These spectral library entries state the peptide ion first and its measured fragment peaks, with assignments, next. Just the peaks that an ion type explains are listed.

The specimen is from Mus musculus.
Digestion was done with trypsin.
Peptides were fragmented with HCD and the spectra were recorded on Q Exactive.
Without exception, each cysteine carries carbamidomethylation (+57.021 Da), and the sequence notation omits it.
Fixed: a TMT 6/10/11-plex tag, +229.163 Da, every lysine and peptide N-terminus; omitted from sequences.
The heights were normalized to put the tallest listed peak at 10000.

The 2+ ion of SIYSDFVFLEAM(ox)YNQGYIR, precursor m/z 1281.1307
mz: 120.081 | intensity: 1365 | id: imm(F)
mz: 136.076 | intensity: 1925 | id: imm(Y)
mz: 158.092 | intensity: 606 | id: y1-NH3
mz: 175.119 | intensity: 2566 | id: y1
mz: 230.171 | intensity: 8887 | id: cleaved tag
mz: 243.109 | intensity: 542 | id: int. NQ
mz: 288.204 | intensity: 546 | id: y2
mz: 289.208 | intensity: 3435 | id: a1
mz: 317.203 | intensity: 10000 | id: b1
mz: 402.292 | intensity: 3435 | id: a2
mz: 412.275 | intensity: 961 | id: b2-H2O
mz: 430.287 | intensity: 5605 | id: b2
mz: 565.356 | intensity: 1395 | id: a3
mz: 593.351 | intensity: 2974 | id: b3
mz: 652.390 | intensity: 645 | id: a4
mz: 680.384 | intensity: 1077 | id: b4
mz: 777.398 | intensity: 516 | id: b5-H2O
mz: 795.410 | intensity: 8779 | id: b5
mz: 913.456 | intensity: 894 | id: y7
mz: 942.478 | intensity: 3101 | id: b6
mz: 996.490 | intensity: 656 | id: y8-CH4SO
mz: 1041.547 | intensity: 2467 | id: b7
mz: 1067.531 | intensity: 1722 | id: y9-CH4SO
mz: 1188.616 | intensity: 933 | id: b8
mz: 1196.570 | intensity: 594 | id: y10-CH4SO
mz: 1197.579 | intensity: 735 | id: y10-CH4SO isotope
mz: 1249.131 | intensity: 1010 | id: p-CH4SO^2+
mz: 1249.635 | intensity: 2021 | id: p-CH4SO^2+ isotope
mz: 1309.656 | intensity: 631 | id: y11-CH4SO
mz: 1310.658 | intensity: 720 | id: y11-CH4SO isotope
mz: 1456.728 | intensity: 935 | id: y12-CH4SO
mz: 1457.731 | intensity: 1050 | id: y12-CH4SO isotope
mz: 1702.855 | intensity: 751 | id: y14-CH4SO
Confidence: 0.99

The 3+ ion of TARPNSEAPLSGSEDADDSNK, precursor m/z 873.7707
mz: 183.149 | intensity: 1957 | id: int. PL-CO
mz: 211.145 | intensity: 381 | id: int. PL
mz: 230.170 | intensity: 10000 | id: cleaved tag
mz: 331.219 | intensity: 1131 | id: b1
mz: 332.109 | intensity: 432 | id: int. SED
mz: 376.276 | intensity: 6670 | id: y1
mz: 402.255 | intensity: 802 | id: b2
mz: 484.263 | intensity: 378 | id: b7-H2O^2+
mz: 490.320 | intensity: 2546 | id: y2
mz: 493.268 | intensity: 5244 | id: b7^2+
mz: 528.786 | intensity: 4087 | id: b8^2+
mz: 541.330 | intensity: 1274 | id: b3-NH3
mz: 558.356 | intensity: 792 | id: b3
mz: 577.311 | intensity: 3479 | id: b9^2+
mz: 577.352 | intensity: 8252 | id: y3
mz: 633.854 | intensity: 3284 | id: b10^2+
mz: 668.364 | intensity: 835 | id: b11-H2O^2+
mz: 668.867 | intensity: 1105 | id: b11-H2O^2+ isotope
mz: 677.366 | intensity: 1451 | id: b11^2+
mz: 677.871 | intensity: 1991 | id: b11^2+ isotope
mz: 692.378 | intensity: 5103 | id: y4
mz: 705.879 | intensity: 1516 | id: b12^2+
mz: 804.907 | intensity: 393 | id: b14-H2O^2+
mz: 807.403 | intensity: 2959 | id: y5
mz: 813.916 | intensity: 430 | id: b14^2+
mz: 814.418 | intensity: 764 | id: b14^2+ isotope
mz: 862.424 | intensity: 986 | id: b15-H2O^2+
mz: 868.093 | intensity: 1202 | id: p-NH3^3+
mz: 871.432 | intensity: 3008 | id: b15^2+
mz: 878.441 | intensity: 3740 | id: y6
mz: 957.530 | intensity: 1030 | id: a7
mz: 964.462 | intensity: 779 | id: b17^2+
mz: 968.502 | intensity: 1388 | id: b7-NH3
mz: 985.528 | intensity: 3818 | id: b7
mz: 993.468 | intensity: 2346 | id: y7
mz: 1021.977 | intensity: 942 | id: b18^2+
mz: 1028.567 | intensity: 1194 | id: a8
mz: 1039.540 | intensity: 1179 | id: b8-NH3
mz: 1056.566 | intensity: 2959 | id: b8
mz: 1266.562 | intensity: 1091 | id: y10
mz: 1353.594 | intensity: 741 | id: y11
mz: 1354.593 | intensity: 853 | id: y11 isotope
Confidence: 0.99

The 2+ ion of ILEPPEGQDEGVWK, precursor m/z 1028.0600
mz: 159.092 | intensity: 230 | id: imm(W)
mz: 187.071 | intensity: 143 | id: int. EG
mz: 195.113 | intensity: 136 | id: int. PP
mz: 199.108 | intensity: 215 | id: int. EP-CO
mz: 227.103 | intensity: 324 | id: int. EP
mz: 230.170 | intensity: 10000 | id: cleaved tag
mz: 284.124 | intensity: 311 | id: int. PEG
mz: 315.259 | intensity: 3003 | id: a1
mz: 324.156 | intensity: 269 | id: int. EPP
mz: 343.254 | intensity: 5249 | id: b1
mz: 376.276 | intensity: 2554 | id: y1
mz: 412.182 | intensity: 136 | id: int. PEGQ
mz: 428.344 | intensity: 467 | id: a2
mz: 456.338 | intensity: 3586 | id: b2
mz: 509.236 | intensity: 178 | id: int. PPEGQ
mz: 527.209 | intensity: 241 | id: int. PEGQD
mz: 557.386 | intensity: 1415 | id: a3
mz: 562.354 | intensity: 1960 | id: y2
mz: 585.381 | intensity: 4629 | id: b3
mz: 624.263 | intensity: 580 | id: int. PPEGQD
mz: 661.424 | intensity: 250 | id: y3
mz: 682.433 | intensity: 248 | id: b4
mz: 718.445 | intensity: 849 | id: y4
mz: 735.874 | intensity: 662 | id: y11^2+
mz: 736.376 | intensity: 847 | id: y11^2+ isotope
mz: 829.482 | intensity: 223 | id: y5-H2O
mz: 847.488 | intensity: 823 | id: y5
mz: 908.529 | intensity: 141 | id: b6
mz: 962.515 | intensity: 304 | id: y6
mz: 1147.594 | intensity: 376 | id: y8
mz: 1276.638 | intensity: 135 | id: y9
mz: 1373.693 | intensity: 278 | id: y10
mz: 1470.741 | intensity: 681 | id: y11
mz: 1471.746 | intensity: 826 | id: y11 isotope
Confidence: 0.99

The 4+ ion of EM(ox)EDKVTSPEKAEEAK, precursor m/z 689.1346
mz: 230.170 | intensity: 7500 | id: cleaved tag
mz: 331.218 | intensity: 1342 | id: a1
mz: 359.214 | intensity: 1384 | id: b1
mz: 376.276 | intensity: 3538 | id: y1
mz: 447.314 | intensity: 1499 | id: y2
mz: 567.351 | intensity: 1455 | id: y6^2+
mz: 576.356 | intensity: 829 | id: y3
mz: 668.737 | intensity: 2695 | id: y12^3+
mz: 673.132 | intensity: 6694 | id: p-CH4SO^4+
mz: 673.383 | intensity: 10000 | id: p-CH4SO^4+ isotope
mz: 680.397 | intensity: 1407 | id: y8^2+
mz: 686.320 | intensity: 2274 | id: b4-CH4SO
mz: 705.399 | intensity: 869 | id: y4
mz: 723.914 | intensity: 482 | id: y9^2+
mz: 774.433 | intensity: 607 | id: y10^2+
mz: 776.437 | intensity: 685 | id: y5
Confidence: 0.99

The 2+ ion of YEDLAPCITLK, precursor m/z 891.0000
mz: 136.076 | intensity: 435 | id: imm(Y)
mz: 230.096 | intensity: 334 | id: int. PC-CO
mz: 230.170 | intensity: 9058 | id: cleaved tag
mz: 258.091 | intensity: 1384 | id: int. PC
mz: 365.239 | intensity: 966 | id: a1
mz: 371.174 | intensity: 416 | id: int. PCI
mz: 376.276 | intensity: 5195 | id: y1
mz: 393.234 | intensity: 1759 | id: b1
mz: 472.223 | intensity: 300 | id: int. PCIT
mz: 489.360 | intensity: 1670 | id: y2
mz: 494.281 | intensity: 811 | id: a2
mz: 522.277 | intensity: 1508 | id: b2
mz: 590.408 | intensity: 1979 | id: y3
mz: 619.293 | intensity: 138 | id: b3-H2O
mz: 637.304 | intensity: 10000 | id: b3
mz: 703.492 | intensity: 487 | id: y4
mz: 722.393 | intensity: 308 | id: a4
mz: 750.387 | intensity: 3005 | id: b4
mz: 793.432 | intensity: 476 | id: a5
mz: 821.425 | intensity: 3220 | id: b5
mz: 863.526 | intensity: 307 | id: y5
mz: 960.576 | intensity: 2878 | id: y6
mz: 1031.613 | intensity: 567 | id: y7
mz: 1078.507 | intensity: 242 | id: b7
mz: 1144.695 | intensity: 360 | id: y8
mz: 1191.594 | intensity: 139 | id: b8
mz: 1259.726 | intensity: 145 | id: y9
Confidence: 0.99

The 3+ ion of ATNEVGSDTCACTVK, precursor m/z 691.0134
mz: 102.055 | intensity: 266 | id: imm(E)
mz: 133.043 | intensity: 1685 | id: imm(C(cam))
mz: 145.061 | intensity: 341 | id: int. GS
mz: 199.072 | intensity: 459 | id: int. DT-H2O
mz: 204.080 | intensity: 614 | id: int. CA-CO
mz: 216.098 | intensity: 373 | id: int. TN
mz: 217.082 | intensity: 836 | id: int. DT
mz: 230.170 | intensity: 2413 | id: cleaved tag
mz: 232.075 | intensity: 617 | id: int. CA
mz: 242.077 | intensity: 702 | id: int. GSD-H2O
mz: 244.075 | intensity: 287 | id: int. TC-H2O
mz: 260.088 | intensity: 349 | id: int. GSD
mz: 262.086 | intensity: 528 | id: int. TC
mz: 286.104 | intensity: 597 | id: int. SDT-H2O
mz: 301.208 | intensity: 525 | id: b1
mz: 304.115 | intensity: 366 | id: int. SDT
mz: 359.250 | intensity: 275 | id: y1-NH3
mz: 361.135 | intensity: 344 | id: int. GSDT
mz: 376.276 | intensity: 10000 | id: y1
mz: 402.255 | intensity: 327 | id: b2
mz: 475.345 | intensity: 4539 | id: y2
mz: 516.299 | intensity: 1318 | id: b3
mz: 558.381 | intensity: 320 | id: y3-H2O
mz: 576.392 | intensity: 3513 | id: y3
mz: 617.346 | intensity: 1268 | id: a4
mz: 645.341 | intensity: 7090 | id: b4
mz: 716.412 | intensity: 548 | id: a5
mz: 736.423 | intensity: 1788 | id: y4
mz: 744.410 | intensity: 3811 | id: b5
mz: 801.432 | intensity: 1743 | id: b6
mz: 807.460 | intensity: 948 | id: y5
mz: 870.450 | intensity: 336 | id: b7-H2O
mz: 888.463 | intensity: 992 | id: b7
mz: 1003.492 | intensity: 790 | id: b8
mz: 1086.523 | intensity: 302 | id: b9-H2O
Confidence: 0.99